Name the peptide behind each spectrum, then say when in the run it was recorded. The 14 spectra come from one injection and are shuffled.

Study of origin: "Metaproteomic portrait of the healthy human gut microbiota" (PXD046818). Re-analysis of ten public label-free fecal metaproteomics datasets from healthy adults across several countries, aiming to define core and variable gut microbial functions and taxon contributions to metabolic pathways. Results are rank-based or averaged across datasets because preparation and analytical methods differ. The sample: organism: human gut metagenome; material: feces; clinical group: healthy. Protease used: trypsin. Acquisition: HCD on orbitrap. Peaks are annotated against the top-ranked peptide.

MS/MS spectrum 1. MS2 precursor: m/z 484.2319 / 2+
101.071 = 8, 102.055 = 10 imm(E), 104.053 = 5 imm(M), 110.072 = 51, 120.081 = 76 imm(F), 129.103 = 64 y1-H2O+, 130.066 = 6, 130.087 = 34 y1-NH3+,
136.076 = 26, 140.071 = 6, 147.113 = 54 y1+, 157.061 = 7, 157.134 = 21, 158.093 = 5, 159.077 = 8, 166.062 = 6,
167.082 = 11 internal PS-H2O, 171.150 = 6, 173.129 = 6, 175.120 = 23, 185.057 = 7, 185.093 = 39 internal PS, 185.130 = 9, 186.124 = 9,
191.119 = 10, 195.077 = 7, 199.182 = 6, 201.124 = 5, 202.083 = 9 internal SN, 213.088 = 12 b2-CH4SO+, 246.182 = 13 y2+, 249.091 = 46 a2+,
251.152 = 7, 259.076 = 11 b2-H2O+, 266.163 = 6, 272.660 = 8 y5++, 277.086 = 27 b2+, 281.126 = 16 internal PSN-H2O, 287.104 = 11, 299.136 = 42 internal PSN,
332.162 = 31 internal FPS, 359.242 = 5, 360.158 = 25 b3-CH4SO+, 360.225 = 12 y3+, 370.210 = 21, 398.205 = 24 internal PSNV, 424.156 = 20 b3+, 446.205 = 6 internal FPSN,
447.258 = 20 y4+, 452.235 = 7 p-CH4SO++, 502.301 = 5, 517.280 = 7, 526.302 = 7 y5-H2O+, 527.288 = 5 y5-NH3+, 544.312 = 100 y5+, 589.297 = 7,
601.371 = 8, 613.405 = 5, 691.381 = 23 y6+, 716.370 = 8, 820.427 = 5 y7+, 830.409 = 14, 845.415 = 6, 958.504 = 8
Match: M[Oxidation]EFPSNVK (99%)
tR = 101.2 min

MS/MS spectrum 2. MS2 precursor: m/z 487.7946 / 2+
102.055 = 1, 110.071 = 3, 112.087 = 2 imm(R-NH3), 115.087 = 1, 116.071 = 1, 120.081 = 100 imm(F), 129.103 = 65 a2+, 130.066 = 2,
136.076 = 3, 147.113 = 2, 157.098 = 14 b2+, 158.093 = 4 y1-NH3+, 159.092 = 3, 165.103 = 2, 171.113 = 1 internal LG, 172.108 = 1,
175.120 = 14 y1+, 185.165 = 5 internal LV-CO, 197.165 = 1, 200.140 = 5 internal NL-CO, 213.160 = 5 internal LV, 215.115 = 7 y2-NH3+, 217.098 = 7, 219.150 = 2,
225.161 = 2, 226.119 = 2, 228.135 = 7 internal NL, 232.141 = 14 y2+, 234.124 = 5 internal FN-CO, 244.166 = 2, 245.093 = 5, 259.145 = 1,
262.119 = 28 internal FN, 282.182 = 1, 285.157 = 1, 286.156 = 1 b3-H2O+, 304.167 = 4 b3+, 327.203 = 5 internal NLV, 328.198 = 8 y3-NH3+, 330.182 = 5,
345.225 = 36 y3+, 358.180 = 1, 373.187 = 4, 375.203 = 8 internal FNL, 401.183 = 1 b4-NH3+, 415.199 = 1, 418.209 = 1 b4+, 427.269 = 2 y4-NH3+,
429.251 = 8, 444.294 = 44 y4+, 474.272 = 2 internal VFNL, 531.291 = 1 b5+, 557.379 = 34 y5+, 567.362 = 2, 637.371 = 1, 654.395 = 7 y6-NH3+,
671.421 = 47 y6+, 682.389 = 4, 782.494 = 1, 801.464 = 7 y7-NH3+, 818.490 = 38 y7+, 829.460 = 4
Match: GVFNLVLGR (99%)
tR = 224.3 min

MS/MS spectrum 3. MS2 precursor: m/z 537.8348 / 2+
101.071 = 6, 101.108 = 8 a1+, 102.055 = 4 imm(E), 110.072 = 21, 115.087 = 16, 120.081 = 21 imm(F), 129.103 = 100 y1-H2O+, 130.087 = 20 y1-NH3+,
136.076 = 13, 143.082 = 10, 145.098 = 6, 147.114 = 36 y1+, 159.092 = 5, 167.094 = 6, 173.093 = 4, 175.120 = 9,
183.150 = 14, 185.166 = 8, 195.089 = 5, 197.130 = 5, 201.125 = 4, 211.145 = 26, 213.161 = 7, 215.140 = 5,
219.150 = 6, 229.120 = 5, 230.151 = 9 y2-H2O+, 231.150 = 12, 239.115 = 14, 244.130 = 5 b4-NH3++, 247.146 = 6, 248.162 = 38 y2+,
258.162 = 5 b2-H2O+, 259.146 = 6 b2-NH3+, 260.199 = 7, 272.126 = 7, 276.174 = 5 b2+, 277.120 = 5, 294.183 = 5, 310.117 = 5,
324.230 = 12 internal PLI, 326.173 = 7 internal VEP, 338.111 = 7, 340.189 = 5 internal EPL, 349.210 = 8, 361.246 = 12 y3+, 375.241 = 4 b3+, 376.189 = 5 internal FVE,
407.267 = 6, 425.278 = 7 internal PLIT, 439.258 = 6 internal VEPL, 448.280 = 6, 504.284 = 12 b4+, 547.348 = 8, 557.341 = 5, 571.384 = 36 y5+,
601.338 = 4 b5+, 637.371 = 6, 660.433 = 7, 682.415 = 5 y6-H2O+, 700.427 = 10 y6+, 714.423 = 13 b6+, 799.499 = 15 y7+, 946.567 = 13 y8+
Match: KFVEPLITK (99%)
tR = 128.1 min

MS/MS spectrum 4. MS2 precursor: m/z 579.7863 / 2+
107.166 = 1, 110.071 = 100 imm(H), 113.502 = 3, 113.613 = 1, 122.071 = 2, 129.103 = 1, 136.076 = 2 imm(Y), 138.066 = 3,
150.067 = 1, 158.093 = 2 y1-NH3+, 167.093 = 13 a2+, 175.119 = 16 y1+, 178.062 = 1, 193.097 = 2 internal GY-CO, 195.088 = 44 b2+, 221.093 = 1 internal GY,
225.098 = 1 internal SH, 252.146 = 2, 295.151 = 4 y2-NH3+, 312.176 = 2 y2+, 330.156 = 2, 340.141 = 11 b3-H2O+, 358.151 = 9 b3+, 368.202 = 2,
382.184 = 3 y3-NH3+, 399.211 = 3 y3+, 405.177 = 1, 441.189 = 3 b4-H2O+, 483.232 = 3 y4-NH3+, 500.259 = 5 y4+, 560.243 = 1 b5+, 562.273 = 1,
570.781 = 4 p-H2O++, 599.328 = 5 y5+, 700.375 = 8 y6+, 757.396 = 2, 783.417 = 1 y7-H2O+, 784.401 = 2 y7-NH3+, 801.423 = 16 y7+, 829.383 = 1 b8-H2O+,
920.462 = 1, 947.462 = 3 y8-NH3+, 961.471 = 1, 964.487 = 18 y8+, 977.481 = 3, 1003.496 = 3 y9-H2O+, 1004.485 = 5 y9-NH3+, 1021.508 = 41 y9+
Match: HGYTTVTSHR (99%)
tR = 51.2 min

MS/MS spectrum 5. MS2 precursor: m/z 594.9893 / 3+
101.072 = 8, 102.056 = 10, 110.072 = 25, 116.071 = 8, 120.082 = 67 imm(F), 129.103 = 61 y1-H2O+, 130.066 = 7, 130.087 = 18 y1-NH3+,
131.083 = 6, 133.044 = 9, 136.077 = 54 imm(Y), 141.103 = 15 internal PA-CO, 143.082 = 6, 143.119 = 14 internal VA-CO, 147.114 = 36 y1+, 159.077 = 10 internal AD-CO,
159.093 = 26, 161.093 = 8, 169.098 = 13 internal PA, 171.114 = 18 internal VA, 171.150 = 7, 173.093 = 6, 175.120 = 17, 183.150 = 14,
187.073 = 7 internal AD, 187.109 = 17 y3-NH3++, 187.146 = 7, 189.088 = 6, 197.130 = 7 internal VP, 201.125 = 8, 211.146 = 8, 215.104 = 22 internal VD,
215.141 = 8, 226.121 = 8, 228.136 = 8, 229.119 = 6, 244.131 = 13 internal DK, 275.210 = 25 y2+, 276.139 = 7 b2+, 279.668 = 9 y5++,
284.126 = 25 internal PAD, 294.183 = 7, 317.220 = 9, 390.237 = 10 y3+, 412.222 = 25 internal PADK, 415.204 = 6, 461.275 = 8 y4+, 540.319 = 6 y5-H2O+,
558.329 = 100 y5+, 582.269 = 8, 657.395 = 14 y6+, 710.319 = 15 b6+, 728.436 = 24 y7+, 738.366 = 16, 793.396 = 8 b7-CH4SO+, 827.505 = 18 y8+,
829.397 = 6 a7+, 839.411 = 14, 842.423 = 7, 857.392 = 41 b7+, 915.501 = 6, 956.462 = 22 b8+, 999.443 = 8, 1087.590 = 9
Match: M[Oxidation]KYVDGFVVAVPADKK (99%)
tR = 146.9 min

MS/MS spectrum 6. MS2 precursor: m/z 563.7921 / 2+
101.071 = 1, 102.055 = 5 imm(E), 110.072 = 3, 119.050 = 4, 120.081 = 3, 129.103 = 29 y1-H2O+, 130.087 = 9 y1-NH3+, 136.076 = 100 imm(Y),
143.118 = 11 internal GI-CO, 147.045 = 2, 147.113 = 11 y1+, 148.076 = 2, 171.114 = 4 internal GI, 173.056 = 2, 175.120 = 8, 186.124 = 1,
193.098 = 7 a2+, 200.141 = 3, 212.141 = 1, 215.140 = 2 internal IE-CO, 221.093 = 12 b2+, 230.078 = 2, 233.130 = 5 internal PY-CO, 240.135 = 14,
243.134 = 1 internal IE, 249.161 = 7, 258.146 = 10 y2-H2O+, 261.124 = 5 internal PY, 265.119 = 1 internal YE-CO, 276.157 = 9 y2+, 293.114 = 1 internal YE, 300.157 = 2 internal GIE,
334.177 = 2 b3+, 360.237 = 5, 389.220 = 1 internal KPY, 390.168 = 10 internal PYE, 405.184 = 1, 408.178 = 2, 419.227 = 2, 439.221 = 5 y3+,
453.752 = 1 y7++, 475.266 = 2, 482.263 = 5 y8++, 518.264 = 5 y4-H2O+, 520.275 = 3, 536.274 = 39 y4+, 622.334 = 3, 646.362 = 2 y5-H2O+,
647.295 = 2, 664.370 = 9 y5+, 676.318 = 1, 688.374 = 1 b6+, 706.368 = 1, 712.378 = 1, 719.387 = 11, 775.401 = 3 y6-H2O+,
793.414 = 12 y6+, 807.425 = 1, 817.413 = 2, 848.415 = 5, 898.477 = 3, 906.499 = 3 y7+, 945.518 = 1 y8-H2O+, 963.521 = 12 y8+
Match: YGIEKPYEK (99%)
tR = 94.2 min

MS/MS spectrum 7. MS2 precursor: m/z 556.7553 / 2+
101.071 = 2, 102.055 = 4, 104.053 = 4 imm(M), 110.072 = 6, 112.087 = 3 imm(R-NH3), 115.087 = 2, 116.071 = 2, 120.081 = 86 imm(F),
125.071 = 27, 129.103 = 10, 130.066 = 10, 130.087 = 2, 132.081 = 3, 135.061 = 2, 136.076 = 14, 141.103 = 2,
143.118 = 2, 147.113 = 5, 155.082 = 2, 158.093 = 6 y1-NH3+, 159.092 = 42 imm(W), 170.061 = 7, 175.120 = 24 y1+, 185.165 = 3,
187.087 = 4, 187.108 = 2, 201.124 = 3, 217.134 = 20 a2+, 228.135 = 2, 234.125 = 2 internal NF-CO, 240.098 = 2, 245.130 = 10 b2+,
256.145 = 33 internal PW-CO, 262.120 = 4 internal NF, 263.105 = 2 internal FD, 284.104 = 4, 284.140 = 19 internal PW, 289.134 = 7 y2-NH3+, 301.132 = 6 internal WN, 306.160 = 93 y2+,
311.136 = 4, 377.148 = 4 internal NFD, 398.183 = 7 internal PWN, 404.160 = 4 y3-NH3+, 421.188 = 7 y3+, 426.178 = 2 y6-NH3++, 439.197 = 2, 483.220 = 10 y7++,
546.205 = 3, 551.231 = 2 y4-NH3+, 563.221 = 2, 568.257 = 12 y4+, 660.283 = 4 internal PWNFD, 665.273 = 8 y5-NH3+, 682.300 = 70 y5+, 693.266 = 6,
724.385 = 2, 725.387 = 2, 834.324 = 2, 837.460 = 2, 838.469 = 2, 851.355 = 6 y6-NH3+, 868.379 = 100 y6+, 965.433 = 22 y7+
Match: FPWNFDMR (99%)
tR = 234.4 min

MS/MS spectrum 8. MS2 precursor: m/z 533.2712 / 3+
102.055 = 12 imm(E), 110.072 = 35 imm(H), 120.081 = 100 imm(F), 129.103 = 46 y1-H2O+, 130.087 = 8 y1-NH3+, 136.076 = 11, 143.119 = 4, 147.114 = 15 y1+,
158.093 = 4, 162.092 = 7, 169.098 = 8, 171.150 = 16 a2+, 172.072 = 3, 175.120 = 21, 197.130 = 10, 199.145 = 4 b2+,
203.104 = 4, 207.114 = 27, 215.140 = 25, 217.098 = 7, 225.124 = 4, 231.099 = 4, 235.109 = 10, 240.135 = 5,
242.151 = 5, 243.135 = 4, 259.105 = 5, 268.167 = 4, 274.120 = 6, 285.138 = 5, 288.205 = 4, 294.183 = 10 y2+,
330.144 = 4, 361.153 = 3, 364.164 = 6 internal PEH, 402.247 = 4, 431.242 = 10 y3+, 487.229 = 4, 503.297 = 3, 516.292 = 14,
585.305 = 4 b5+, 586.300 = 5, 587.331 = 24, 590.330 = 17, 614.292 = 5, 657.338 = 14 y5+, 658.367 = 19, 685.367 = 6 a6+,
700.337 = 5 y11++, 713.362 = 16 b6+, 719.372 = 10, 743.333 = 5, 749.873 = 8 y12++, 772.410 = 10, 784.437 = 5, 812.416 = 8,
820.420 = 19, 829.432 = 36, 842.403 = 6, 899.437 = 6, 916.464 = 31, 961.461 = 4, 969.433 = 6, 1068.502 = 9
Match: VVDRDQVEPEHFK (98%)
tR = 94.0 min

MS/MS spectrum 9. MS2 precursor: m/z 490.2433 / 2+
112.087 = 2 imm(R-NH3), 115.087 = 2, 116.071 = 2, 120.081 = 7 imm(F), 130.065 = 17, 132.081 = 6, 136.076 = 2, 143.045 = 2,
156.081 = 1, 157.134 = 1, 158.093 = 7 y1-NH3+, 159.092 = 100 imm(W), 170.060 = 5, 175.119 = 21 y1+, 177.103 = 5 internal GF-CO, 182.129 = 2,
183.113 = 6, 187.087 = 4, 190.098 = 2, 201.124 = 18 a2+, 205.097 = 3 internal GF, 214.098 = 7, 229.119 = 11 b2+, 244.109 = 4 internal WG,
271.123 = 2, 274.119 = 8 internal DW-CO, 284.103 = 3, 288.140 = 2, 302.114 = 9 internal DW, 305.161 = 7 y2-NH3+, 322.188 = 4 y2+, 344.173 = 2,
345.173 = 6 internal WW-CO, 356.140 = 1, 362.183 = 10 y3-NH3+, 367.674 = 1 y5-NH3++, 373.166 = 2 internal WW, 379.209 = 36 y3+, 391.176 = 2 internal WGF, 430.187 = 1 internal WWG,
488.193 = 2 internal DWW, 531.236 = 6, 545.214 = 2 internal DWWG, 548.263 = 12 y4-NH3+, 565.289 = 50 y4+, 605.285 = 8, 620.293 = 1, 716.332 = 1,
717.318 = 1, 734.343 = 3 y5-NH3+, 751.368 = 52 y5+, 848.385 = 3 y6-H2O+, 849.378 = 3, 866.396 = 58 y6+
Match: IDWWGFR (99%)
tR = 243.5 min

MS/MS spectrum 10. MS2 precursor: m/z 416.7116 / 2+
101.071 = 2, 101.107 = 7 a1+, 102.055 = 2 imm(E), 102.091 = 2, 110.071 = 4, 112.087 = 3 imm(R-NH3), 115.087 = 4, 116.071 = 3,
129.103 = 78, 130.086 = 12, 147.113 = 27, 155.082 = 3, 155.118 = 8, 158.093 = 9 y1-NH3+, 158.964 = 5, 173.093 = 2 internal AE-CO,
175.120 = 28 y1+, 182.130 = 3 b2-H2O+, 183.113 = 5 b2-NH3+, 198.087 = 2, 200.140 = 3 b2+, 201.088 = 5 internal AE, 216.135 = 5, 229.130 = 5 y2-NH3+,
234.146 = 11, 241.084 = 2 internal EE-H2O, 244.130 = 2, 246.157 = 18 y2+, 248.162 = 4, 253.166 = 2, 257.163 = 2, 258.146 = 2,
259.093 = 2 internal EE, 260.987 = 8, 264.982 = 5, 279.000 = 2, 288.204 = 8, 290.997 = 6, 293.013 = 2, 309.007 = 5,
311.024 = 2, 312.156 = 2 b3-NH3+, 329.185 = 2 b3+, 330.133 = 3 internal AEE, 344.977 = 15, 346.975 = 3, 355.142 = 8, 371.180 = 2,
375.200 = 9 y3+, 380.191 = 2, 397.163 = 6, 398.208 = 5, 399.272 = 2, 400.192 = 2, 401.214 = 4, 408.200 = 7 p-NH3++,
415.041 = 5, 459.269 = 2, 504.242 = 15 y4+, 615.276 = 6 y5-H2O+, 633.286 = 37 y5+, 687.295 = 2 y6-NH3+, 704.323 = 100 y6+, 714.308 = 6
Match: KAEEEAR (99%)
tR = 33.4 min

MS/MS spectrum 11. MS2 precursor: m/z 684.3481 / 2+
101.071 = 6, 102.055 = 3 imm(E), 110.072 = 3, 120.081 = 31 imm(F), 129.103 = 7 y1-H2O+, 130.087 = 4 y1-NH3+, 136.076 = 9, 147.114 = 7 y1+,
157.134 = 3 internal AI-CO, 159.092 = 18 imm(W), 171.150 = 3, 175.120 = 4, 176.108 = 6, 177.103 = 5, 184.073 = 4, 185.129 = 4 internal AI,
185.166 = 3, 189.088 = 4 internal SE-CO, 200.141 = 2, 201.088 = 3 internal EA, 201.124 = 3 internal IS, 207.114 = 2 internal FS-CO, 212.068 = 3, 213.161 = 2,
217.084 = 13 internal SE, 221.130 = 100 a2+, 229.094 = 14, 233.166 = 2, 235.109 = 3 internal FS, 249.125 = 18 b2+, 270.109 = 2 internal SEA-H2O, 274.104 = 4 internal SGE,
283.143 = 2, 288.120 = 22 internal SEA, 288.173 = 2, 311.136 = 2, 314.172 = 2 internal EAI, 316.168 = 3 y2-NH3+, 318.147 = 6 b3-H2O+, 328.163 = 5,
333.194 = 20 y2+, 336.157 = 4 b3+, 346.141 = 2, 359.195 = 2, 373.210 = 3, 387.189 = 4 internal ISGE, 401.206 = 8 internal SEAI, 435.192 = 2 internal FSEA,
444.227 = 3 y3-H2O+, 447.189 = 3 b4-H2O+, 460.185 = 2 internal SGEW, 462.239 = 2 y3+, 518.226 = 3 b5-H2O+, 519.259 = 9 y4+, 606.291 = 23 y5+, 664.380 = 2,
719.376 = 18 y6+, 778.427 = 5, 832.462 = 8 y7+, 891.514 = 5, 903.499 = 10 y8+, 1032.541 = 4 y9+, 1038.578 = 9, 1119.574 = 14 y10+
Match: TFSEAIISGEWK (99%)
tR = 210.1 min

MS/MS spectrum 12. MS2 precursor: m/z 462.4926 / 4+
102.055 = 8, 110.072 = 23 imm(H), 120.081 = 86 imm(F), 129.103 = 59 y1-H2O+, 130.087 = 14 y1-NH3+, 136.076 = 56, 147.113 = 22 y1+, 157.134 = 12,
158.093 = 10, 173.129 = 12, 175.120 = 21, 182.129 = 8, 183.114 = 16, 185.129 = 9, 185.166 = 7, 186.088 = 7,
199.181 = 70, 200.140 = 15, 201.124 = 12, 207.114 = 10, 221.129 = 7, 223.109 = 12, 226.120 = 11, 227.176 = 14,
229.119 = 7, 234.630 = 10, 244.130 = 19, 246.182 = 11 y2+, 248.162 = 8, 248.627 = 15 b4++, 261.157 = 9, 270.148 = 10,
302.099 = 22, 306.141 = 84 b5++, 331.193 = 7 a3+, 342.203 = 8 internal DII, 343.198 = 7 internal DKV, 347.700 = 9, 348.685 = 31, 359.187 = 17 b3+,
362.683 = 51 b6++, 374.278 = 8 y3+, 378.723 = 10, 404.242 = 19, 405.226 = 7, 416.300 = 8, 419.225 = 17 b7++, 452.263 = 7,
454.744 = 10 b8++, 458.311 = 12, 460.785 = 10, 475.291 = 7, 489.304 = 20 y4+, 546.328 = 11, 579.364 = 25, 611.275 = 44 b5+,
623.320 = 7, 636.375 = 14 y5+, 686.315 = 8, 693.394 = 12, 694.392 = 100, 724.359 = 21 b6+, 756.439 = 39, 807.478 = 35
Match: RAMHDIIASDTFDKVK (99%)
tR = 133.8 min

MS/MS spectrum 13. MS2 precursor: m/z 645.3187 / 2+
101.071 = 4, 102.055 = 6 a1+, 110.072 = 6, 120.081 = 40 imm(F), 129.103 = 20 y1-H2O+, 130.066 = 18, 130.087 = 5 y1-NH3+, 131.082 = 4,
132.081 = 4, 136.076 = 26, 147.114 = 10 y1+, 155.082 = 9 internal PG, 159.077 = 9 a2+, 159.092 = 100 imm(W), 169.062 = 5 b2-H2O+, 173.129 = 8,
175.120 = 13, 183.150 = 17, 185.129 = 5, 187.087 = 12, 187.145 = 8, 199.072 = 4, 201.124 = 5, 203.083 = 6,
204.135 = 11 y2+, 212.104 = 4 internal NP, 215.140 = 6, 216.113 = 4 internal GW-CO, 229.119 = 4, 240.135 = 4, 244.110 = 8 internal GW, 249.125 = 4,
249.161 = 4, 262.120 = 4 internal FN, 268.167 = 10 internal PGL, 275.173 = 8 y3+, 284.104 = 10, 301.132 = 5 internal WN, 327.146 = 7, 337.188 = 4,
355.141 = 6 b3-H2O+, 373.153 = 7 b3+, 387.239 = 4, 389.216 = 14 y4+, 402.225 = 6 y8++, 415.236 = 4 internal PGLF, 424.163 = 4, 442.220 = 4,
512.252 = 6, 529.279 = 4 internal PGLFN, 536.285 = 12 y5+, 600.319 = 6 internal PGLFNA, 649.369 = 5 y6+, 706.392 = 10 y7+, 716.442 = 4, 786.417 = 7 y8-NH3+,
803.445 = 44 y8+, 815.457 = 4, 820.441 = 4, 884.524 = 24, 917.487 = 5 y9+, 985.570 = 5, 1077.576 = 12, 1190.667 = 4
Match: EGWNPGLFNAGK (99%)
tR = 196.1 min

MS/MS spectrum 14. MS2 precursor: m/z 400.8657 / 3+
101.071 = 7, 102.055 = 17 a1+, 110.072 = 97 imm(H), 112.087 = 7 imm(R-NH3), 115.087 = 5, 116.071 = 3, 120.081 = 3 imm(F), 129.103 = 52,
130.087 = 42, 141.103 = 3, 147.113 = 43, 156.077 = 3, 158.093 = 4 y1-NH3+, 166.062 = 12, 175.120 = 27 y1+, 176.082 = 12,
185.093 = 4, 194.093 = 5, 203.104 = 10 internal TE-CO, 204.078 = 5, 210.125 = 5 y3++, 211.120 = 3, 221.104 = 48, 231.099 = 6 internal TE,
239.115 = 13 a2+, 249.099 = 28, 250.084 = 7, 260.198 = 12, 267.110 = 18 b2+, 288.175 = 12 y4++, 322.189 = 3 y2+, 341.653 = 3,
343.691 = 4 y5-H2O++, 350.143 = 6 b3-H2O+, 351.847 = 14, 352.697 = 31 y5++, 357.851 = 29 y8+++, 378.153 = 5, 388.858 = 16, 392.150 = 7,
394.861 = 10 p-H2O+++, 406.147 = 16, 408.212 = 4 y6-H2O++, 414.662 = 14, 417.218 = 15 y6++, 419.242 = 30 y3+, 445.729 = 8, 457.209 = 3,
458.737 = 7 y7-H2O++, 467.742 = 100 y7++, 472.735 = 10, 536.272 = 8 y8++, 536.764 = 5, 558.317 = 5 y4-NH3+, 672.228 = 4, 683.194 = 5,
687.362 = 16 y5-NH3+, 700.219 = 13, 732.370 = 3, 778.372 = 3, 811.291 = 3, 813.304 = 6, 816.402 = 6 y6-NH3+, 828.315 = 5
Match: EHTEERPFR (99%)
tR = 58.6 min